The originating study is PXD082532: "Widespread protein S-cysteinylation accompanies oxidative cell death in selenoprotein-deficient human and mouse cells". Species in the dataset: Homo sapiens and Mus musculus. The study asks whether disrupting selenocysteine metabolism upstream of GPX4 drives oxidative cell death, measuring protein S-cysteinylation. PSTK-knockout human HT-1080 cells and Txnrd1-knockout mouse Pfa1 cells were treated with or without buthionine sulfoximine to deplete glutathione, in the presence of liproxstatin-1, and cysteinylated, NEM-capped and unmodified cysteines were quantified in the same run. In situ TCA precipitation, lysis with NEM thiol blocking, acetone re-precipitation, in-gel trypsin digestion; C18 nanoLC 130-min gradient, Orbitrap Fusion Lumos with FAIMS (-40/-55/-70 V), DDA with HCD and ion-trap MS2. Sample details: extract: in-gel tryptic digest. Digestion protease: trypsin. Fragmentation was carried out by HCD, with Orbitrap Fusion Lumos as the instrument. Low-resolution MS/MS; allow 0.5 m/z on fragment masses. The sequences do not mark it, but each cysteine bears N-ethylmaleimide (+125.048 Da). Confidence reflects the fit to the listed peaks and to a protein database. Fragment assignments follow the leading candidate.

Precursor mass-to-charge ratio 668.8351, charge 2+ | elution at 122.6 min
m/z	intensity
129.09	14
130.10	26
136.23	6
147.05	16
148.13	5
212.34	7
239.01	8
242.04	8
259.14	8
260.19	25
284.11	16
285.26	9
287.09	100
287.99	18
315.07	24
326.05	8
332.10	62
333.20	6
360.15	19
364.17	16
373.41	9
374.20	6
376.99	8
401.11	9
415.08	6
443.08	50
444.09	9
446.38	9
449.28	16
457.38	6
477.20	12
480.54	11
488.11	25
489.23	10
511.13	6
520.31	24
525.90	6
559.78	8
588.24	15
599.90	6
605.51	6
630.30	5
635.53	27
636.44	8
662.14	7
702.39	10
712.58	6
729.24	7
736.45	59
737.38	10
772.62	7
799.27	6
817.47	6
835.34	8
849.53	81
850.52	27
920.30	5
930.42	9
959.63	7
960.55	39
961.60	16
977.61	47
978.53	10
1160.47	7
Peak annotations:
* 147.05 = y1 +K
* 260.19 = y2 +L
* 373.41 = y3 +I
* 520.31 = y4 +F
* 635.53 = y5 +D
* 736.45 = y6 +T
* 849.53 = y7 +L
* 977.61 = y8 +Q
* 360.15 = b2 +CM
* 488.11 = b3 +Q
* 702.39 = b5 +LT
* 817.47 = b6 +D
* 129.09 = y1-18
* 130.10 = y1-17
* 959.63 = y8-18
* 960.55 = y8-17
* 799.27 = b6-18
* 332.10 = a2
* 489.23 = b3 isotope
* 636.44 = y5 isotope
* 737.38 = y6 isotope
* 850.52 = y7 isotope
* 961.60 = y8-17 isotope
* 978.53 = y8 isotope
Putative peptide: CMQLTDFILK (prob. 0.99)
Modified residues: only the fixed ones
Precursor mass error: -0.8 ppm
Explained intensity: 54%
Bonds covered: 8 of 9
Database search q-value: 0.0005
Precursor neutral mass: 1335.656 Da
Residues whose order the peaks leave open: C1-M2